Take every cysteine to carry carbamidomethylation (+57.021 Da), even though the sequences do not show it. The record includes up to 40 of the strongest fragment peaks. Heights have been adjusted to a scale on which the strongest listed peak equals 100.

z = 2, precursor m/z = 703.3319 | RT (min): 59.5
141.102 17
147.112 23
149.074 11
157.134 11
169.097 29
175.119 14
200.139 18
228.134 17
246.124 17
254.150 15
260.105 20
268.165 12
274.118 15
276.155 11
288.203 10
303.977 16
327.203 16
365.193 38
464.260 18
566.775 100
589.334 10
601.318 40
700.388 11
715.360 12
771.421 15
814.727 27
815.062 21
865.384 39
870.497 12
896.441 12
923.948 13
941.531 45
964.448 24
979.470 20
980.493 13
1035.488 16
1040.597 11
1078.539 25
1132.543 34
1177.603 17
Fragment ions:
566.775: y11++
865.384: y8
1132.543: y11
964.448: y9
228.134: internal-AVG
246.124: a2
1035.488: y10
274.118: b2
175.119: y1
268.165: internal-PAV
288.203: y2
Putative IDs:
  SWPAVGN(deam)CSSAIR, 90%
Modifications: deamidation on N7; Molecular formula: C59H92N18O20S; Precursor error: +2.6 ppm; Intensity explained: 35%; Backbone bonds with an ion: 6 of 12; Protein's organism: Bos taurus; Measured neutral mass: 1404.649 Da; Order not shown by the fragments: S1-W2, G6-A11

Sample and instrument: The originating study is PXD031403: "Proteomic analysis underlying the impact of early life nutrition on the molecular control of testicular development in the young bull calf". This sample is of Bos taurus origin. Recorded for this sample: material: testes parenchyma. Enzyme used for proteolysis: trypsin. Fragmentation was carried out by HCD, with Q Exactive as the instrument.